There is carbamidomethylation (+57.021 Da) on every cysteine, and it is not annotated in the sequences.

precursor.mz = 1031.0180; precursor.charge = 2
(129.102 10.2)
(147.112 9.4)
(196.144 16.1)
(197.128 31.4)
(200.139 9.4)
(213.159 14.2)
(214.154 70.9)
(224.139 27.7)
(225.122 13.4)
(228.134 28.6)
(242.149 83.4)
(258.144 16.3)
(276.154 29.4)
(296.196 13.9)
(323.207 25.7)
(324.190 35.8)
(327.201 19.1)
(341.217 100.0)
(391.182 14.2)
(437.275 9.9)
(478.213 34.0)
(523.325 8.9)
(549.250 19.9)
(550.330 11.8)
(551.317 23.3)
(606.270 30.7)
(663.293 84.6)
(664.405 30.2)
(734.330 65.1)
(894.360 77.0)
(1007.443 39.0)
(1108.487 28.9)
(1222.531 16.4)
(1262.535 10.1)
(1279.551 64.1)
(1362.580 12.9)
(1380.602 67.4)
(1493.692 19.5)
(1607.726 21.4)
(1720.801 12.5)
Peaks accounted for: 147.11 = y(1) +K | 276.15 = y(2) +E | 391.18 = y(3) +D | 478.21 = y(4) +S | 549.25 = y(5) +A | 606.27 = y(6) +G | 663.29 = y(7) +G | 734.33 = y(8) +A | 894.36 = y(9) +C | 1007.44 = y(10) +L | 1108.49 = y(11) +T | 1222.53 = y(12) +N | 1279.55 = y(13) +G | 1380.60 = y(14) +T | 1493.69 = y(15) +L | 1607.73 = y(16) +N | 1720.80 = y(17) +L | 242.15 = b(2) +QL | 341.22 = b(3) +V | 129.10 = y(1)-H2O | 258.14 = y(2)-H2O | 1262.54 = y(13)-NH3 | 1362.58 = y(14)-H2O | 224.14 = b(2)-H2O | 225.12 = b(2)-NH3 | 323.21 = b(3)-H2O | 324.19 = b(3)-NH3 | 437.28 = b(4)-NH3 | 550.33 = b(5)-H2O | 551.32 = b(5)-NH3 | 664.41 = b(6)-NH3 | 214.15 = a(2) | 200.14 = int. LN-CO | 213.16 = int. LV | 228.13 = int. LN | 327.20 = int. VLN
Hits: {"QLVLNLTGNTLCAGGASDEK": "high, 99%"}
Mods: only the fixed ones | Backbone bonds with an ion: 18 of 19 | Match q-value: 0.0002 | Measured neutral mass: 2060.021 Da | Order taken from the database: Q1-L2

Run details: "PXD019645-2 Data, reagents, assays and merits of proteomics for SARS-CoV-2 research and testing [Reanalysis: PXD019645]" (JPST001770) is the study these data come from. Digested with trypsin. The mass spectrometer was Orbitrap Fusion Lumos.